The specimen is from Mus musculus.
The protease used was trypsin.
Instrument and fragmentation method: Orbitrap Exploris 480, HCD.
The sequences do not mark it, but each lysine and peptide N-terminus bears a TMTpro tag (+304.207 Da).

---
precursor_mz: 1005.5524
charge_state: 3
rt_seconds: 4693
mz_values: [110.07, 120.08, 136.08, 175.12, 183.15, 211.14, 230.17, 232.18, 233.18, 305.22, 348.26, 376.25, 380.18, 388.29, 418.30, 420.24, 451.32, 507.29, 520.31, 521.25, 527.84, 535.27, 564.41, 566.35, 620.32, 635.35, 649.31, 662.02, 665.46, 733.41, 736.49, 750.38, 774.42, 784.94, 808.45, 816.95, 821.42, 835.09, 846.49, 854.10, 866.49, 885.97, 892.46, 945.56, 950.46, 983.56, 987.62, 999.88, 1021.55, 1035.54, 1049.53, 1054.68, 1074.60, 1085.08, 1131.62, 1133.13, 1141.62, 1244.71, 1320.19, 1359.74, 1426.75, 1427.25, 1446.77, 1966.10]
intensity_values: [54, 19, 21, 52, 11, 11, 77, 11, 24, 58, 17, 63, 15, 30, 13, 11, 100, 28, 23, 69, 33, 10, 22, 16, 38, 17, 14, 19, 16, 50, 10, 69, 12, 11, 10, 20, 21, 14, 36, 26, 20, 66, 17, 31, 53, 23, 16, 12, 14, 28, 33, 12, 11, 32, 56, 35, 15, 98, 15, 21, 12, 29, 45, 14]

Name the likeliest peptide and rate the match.
AMQDAEVSKSDIGEVILVGGMTR
P(correct): 0.99

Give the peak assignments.
175.12 [y1], 521.25 [y5], 620.32 [y6], 733.41 [y7], 846.49 [y8], 945.56 [y9], 1074.60 [y10], 1131.62 [y11], 1244.71 [y12], 1359.74 [y13], 1446.77 [y14], 1966.10 [y16], 983.56 [y16^2], 1133.13 [y19^2], 1320.19 [y22^2], 376.25 [b1], 507.29 [b2], 635.35 [b3], 750.38 [b4], 821.42 [b5], 950.46 [b6], 1049.53 [b7], 784.94 [b9^2], 885.97 [b11^2], 1035.54 [b14^2], 1085.08 [b15^2], 1141.62 [b16^2], 348.26 [a1], 999.88 [prec-17^3], 305.22 [intact tag]

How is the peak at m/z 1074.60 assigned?
m/z 1074.60 is labelled y10, which refers to the last 10 residues (EVILVGGMTR), charge 1+.

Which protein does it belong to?
Stress-70 protein, mitochondrial (Hspa9, P38647), residues 369 to 391.